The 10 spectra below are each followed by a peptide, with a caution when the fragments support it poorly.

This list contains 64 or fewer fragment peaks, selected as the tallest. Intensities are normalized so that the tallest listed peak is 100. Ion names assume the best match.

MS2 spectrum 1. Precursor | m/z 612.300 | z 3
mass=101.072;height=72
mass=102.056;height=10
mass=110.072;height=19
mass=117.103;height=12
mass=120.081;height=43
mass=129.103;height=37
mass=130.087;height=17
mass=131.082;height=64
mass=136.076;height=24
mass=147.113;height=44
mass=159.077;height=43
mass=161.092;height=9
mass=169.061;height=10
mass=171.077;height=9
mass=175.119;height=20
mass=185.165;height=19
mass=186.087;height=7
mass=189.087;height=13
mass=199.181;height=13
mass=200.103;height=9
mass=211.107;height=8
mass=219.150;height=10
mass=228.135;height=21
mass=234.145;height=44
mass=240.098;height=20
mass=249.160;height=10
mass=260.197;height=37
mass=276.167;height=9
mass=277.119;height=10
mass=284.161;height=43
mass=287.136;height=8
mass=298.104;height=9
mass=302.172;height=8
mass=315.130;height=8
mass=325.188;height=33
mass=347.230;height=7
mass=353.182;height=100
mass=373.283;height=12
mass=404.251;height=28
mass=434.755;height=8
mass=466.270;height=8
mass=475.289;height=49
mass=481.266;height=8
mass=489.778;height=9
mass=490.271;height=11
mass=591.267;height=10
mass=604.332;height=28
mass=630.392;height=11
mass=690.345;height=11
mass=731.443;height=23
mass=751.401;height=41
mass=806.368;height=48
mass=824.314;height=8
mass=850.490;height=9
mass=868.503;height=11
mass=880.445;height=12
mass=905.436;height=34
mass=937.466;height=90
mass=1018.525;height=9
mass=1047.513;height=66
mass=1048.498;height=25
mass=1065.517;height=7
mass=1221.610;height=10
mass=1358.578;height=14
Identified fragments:
ion	m/z
y1 +K	147.113
b3 +LGG	228.135
b10	1065.517
b12 +GV	1221.610
y1-18	129.103
y1-17	130.087
b10-18	1047.513
F immonium	120.081
Leading candidate: LGGIPPPIC(cam)C(cam)GVSC(cam)AFK as its M+2 isotope (45%); or EGASNGPC(cam)ETKEKGEIK as its M+1 isotope (10%)

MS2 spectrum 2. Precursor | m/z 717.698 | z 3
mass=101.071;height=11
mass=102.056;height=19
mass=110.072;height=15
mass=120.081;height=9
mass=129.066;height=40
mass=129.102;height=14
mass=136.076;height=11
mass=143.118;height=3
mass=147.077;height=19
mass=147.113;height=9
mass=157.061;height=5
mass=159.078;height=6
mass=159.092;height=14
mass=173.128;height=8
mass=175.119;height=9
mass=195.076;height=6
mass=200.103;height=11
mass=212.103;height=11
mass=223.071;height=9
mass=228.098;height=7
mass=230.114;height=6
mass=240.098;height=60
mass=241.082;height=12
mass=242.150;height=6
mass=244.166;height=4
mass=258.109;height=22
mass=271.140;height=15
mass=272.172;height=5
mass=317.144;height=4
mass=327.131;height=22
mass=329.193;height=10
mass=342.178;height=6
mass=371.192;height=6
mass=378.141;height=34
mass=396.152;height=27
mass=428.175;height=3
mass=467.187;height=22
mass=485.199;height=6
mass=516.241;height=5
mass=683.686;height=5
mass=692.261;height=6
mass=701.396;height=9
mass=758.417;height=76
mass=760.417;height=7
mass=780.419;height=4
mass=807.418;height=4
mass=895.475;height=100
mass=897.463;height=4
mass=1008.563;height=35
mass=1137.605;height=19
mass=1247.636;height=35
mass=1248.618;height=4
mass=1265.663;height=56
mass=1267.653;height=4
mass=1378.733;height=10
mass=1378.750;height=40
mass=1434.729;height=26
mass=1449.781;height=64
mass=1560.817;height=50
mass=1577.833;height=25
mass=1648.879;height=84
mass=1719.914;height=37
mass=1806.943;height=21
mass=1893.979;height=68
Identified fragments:
ion	m/z
y1 +R	175.119
y2 +P	272.172
y3 +G	329.193
y7	701.396
y8 +G	758.417
y9 +H	895.475
y10 +L	1008.563
y11 +E	1137.605
y12 +Q	1265.663
y13 +I	1378.750
y14 +A	1449.781
y15 +Q	1577.833
y16 +A	1648.879
y17 +A	1719.914
y18 +S	1806.943
y19 +S	1893.979
b2 +EQ	258.109
y15-17	1560.817
y15-18^2	780.419
b2-18	240.098
b2-17	241.082
b3-18	327.131
b5-18	485.199
a1	102.056
a2	230.114
a3	317.144
int SA	159.078
int AQ	200.103
int IQ	242.150
int AAQ	271.140
int AAQA	342.178
int IQE	371.192
Q immonium	101.071
H immonium	110.072
Leading candidate: EQSSAAQAIQELHGSTALGPR (99%)
Mods: none
Backbone bonds with an ion: 16 of 20
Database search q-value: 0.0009

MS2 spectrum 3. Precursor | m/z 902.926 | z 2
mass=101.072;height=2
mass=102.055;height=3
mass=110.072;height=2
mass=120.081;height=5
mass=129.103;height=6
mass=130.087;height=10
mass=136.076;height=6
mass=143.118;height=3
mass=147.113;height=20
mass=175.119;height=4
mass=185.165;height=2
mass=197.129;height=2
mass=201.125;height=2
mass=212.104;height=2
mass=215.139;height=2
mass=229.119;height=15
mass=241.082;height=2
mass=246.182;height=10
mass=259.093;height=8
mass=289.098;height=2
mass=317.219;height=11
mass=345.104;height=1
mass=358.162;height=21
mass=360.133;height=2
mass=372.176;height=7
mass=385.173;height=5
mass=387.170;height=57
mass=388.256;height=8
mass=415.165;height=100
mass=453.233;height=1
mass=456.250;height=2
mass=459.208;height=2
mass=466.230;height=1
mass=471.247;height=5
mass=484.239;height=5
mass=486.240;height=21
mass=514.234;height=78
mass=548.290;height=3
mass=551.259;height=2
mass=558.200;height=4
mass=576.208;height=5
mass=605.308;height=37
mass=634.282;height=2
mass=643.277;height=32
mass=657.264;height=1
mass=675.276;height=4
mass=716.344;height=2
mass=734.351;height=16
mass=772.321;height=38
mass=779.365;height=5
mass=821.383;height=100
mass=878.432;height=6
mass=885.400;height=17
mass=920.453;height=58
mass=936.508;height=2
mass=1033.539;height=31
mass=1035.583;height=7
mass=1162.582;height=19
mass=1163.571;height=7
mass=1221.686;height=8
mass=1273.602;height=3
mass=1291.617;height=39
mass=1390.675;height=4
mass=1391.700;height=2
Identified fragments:
ion	m/z
y1 +K	147.113
y2 +V	246.182
y3 +A	317.219
y4 +A	388.256
y5 +C(cam)	548.290
y6 +G	605.308
y7 +E	734.351
y8 +S	821.383
y9 +V	920.453
y10 +L	1033.539
y11 +E	1162.582
y12 +E	1291.617
b4	415.165
b5 +V	514.234
b6 +E	643.277
b7 +E	772.321
b8 +L	885.400
y1-18	129.103
y1-17	130.087
y7-18	716.344
y12-18	1273.602
a4	387.170
a5	486.240
int VE-28	201.125
int VE	229.119
int EE-18	241.082
int EE	259.093
int GC(cam)A	289.098
int VEE	358.162
int GC(cam)AA	360.133
int EEL	372.176
int LVEE	471.247
E immonium	102.055
Leading candidate: C(pyrocam)TGLVEELVSEGC(cam)AAVK (70%)

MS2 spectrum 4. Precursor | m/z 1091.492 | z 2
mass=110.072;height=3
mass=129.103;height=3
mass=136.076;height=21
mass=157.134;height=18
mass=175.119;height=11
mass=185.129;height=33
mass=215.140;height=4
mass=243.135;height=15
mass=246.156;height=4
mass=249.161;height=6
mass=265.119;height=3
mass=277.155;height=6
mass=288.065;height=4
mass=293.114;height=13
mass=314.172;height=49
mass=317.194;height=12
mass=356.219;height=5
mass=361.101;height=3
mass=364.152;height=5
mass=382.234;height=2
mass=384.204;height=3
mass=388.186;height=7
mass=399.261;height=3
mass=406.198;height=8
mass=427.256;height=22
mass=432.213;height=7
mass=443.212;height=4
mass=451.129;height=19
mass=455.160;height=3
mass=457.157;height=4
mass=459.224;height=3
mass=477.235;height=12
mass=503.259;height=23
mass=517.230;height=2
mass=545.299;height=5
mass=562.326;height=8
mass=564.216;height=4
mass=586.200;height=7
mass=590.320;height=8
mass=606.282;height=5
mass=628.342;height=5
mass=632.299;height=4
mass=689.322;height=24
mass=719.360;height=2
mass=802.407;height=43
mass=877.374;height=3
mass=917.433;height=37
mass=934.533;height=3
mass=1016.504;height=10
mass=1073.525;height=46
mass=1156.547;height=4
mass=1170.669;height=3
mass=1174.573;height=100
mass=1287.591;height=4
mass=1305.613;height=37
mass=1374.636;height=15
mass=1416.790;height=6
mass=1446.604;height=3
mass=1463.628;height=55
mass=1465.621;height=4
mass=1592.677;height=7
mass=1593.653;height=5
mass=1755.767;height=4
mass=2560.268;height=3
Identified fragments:
ion	m/z
y1 +R	175.119
y2 +A	246.156
y3 +A	317.194
y5 +GE	503.259
y6 +E	632.299
y7 +G	689.322
y8 +L	802.407
y9 +D	917.433
y10 +V	1016.504
y11 +G	1073.525
y14 +C(cam)M(ox)T(-h2o)	1463.628
y15 +E	1592.677
b2 +AL	185.129
b3 +E	314.172
b4 +L	427.256
b5 +Y	590.320
b6 +E	719.360
y14-17	1446.604
a2	157.134
a4	399.261
a5	562.326
int LE-28	215.140
int LE	243.135
int LY-28	249.161
int YE-28	265.119
int LY	277.155
int YE	293.114
int LEL	356.219
int ELY-18	388.186
int ELY	406.198
Y immonium	136.076
Leading candidate: ALELYEC(cam)M(ox)T(-h2o)GVDLGEGEAAR (90%)
Mods: carbamidomethylation on C7, oxidation on M8 and dehydration on T9
Backbone bonds with an ion: 15 of 19
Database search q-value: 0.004

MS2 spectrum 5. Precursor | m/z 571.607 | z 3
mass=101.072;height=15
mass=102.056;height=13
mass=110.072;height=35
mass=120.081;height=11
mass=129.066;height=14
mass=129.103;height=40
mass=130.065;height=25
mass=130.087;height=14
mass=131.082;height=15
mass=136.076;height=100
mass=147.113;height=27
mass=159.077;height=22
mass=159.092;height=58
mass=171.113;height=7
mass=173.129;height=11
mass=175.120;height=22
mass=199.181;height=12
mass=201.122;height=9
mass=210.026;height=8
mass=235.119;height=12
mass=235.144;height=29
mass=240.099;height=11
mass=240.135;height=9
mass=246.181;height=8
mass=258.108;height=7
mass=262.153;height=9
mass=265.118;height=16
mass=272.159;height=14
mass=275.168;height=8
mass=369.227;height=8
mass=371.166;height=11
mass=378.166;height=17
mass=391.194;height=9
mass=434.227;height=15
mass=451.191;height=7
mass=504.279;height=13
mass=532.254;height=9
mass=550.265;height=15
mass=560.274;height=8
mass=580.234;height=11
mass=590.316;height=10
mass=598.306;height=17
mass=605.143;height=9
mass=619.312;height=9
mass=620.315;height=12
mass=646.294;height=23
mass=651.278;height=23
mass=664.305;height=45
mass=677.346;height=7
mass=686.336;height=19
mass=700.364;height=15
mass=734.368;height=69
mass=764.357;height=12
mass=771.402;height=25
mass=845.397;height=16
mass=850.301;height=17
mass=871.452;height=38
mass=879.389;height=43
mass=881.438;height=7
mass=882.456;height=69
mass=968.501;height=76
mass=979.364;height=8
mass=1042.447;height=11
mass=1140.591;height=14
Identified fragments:
ion	m/z
y1 +K	147.113
y4 +SAE	434.227
y6 +GV	590.316
y7 +S	677.346
y8 +G	734.368
b2 +HP	235.119
b4 +DT	451.191
b5 +V	550.265
b6 +N	664.305
y1-18	129.103
y1-17	130.087
y9-17	845.397
b5-18	532.254
b6-18	646.294
Q immonium	101.072
E immonium	102.056
H immonium	110.072
W immonium	159.092
Leading candidate: HPDTVNWQGSGVSAEK as its M+1 isotope (99%)
Mods: none
Backbone bonds with an ion: 9 of 15
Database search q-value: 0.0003

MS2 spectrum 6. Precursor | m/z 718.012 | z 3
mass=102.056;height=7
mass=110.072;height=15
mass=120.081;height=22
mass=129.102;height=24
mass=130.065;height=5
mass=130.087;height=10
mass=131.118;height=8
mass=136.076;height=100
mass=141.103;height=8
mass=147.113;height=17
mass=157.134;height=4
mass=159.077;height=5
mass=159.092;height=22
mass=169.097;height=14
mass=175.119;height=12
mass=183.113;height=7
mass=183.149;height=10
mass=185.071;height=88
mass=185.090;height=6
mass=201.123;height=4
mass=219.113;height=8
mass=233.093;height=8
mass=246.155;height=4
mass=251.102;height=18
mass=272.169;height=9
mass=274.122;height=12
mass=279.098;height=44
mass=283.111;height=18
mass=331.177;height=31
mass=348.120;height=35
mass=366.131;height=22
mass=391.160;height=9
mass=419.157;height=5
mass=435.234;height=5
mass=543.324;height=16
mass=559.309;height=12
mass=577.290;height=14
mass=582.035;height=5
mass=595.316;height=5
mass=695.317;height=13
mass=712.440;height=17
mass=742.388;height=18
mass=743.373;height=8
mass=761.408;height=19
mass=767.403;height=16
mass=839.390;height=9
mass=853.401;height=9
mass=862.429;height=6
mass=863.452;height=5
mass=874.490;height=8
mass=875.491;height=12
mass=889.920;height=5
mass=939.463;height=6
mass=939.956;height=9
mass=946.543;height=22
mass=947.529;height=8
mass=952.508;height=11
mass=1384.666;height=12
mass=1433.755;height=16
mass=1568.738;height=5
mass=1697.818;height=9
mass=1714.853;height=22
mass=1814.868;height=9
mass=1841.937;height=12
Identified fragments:
ion	m/z
y1 +R	175.119
y2 +P	272.169
y3 +Y	435.234
y7	875.491
y8 +A	946.543
y13^2	742.388
y16 +TQE	1841.937
y15-17^2	862.429
a2	283.111
E immonium	102.056
H immonium	110.072
Y immonium	136.076
Leading candidate: M(ox)YTQETGEHIAEVIVYPR (50%); or IC(cam)VEAQSATHDTVMFNSIK as its M+1 isotope (10%)

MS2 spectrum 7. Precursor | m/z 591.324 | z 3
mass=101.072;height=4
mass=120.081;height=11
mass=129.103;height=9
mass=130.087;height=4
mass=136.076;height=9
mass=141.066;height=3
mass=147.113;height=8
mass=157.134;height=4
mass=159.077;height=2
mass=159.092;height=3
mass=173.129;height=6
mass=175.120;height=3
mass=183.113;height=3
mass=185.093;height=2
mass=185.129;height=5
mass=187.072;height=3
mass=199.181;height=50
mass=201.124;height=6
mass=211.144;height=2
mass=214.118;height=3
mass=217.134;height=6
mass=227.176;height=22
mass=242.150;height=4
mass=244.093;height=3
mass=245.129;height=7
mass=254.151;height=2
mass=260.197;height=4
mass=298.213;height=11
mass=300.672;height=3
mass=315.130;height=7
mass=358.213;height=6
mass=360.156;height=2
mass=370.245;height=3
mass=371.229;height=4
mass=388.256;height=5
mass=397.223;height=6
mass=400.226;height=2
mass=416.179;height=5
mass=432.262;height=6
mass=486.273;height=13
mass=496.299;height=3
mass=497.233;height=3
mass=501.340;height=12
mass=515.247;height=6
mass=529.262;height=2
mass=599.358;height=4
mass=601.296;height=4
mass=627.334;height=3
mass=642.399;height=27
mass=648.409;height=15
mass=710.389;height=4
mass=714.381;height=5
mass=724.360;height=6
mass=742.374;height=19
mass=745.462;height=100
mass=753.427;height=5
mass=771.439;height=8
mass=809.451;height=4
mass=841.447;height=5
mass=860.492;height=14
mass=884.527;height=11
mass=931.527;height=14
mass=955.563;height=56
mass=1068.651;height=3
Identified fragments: none
Leading candidate: no peptide assigned

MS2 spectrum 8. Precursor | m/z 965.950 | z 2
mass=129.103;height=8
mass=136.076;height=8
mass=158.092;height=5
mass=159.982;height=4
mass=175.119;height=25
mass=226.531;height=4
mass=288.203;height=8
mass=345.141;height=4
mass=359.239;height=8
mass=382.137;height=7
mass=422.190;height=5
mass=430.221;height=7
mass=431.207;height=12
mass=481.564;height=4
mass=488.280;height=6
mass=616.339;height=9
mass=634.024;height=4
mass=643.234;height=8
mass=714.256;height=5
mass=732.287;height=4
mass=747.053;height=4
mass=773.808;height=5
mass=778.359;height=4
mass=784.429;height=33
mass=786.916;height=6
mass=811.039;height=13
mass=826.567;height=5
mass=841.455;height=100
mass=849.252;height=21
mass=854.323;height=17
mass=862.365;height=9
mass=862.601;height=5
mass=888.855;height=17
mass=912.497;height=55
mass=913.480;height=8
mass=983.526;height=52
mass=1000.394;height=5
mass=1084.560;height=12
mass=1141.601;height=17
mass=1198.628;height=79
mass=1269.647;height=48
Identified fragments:
ion	m/z
y1 +R	175.119
y2 +I	288.203
y3 +A	359.239
y4 +E	488.280
y5 +Q	616.339
y7 +PA	784.429
y8 +G	841.455
y9 +A	912.497
y10 +A	983.526
y11 +T	1084.560
y12 +G	1141.601
y13 +G	1198.628
y14 +A	1269.647
b9	732.287
y1-17	158.092
b8-18	643.234
b9-18	714.256
b13-18	1000.394
int TGGE	345.141
Leading candidate: GGDSTGGEAGGTAAGPAQEAIR as its M+1 isotope (99%)
Mods: none
Backbone bonds with an ion: 13 of 21
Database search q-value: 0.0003

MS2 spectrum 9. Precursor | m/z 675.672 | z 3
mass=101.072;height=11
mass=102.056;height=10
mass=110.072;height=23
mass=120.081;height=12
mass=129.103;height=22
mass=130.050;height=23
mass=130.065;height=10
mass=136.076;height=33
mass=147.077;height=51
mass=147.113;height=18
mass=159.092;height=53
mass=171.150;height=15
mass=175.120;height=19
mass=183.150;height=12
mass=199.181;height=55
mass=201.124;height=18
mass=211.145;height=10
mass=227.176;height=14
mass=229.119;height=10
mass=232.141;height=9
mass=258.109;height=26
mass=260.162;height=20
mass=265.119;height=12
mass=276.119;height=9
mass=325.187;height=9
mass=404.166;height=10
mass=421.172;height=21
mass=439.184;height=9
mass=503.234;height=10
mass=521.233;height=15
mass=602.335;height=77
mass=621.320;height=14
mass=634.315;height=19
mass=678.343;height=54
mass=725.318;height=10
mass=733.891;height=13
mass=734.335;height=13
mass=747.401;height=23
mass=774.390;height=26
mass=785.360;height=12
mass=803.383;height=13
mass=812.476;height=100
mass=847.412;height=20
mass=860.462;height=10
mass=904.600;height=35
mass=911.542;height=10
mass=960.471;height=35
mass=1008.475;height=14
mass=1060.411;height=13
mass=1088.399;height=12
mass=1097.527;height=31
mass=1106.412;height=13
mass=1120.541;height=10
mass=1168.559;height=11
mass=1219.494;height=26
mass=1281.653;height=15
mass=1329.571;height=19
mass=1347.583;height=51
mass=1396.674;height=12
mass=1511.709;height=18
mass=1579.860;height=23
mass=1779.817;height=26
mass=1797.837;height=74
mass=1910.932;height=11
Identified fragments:
ion	m/z
y1 +R	175.120
y6	774.390
y7 +W	960.471
y8 +H	1097.527
y9 +A	1168.559
y10 +L	1281.653
y11 +D	1396.674
y12 +D	1511.709
y15 +GTQ	1797.837
y16 +L	1910.932
b2 +LL	227.176
y15-18	1779.817
a2	199.181
Q immonium	101.072
E immonium	102.056
H immonium	110.072
Y immonium	136.076
W immonium	159.092
Leading candidate: LLGTQDDLAHWGHEYLR as its M+1 isotope (99%)
Mods: none
Backbone bonds with an ion: 10 of 16
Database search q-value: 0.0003

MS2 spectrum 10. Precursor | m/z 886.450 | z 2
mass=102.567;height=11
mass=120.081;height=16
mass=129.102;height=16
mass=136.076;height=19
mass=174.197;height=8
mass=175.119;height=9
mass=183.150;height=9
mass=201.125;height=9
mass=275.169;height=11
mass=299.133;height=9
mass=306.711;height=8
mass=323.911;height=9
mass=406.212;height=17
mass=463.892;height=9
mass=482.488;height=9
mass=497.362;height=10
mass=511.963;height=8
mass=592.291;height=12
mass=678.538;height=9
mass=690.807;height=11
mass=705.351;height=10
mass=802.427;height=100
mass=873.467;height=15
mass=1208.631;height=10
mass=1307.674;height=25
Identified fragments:
ion	m/z
y2 +QK	275.169
y3 +M	406.212
y4 +W	592.291
y6 +PL	802.427
y7 +A	873.467
y11	1307.674
y1-18	129.102
b4-18	299.133
F immonium	120.081
Leading candidate: GASTFSTFVAPLWMQK as its M+1 isotope (90%)
Mods: none
Backbone bonds with an ion: 6 of 15
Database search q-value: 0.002

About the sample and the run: The sample was obtained from Trypanosoma brucei. The study asks which proteins lie close to the flagellar tip protein CARP3, which is needed for social motility and tsetse fly salivary gland colonization in Trypanosoma brucei. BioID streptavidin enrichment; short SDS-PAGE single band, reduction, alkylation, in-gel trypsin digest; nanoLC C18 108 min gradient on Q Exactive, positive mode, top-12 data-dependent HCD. Digestion was done with trypsin. MS/MS acquired on Q Exactive. The peak lists were processed by MaxQuant, which moves fragments of known charge to their 1+ m/z.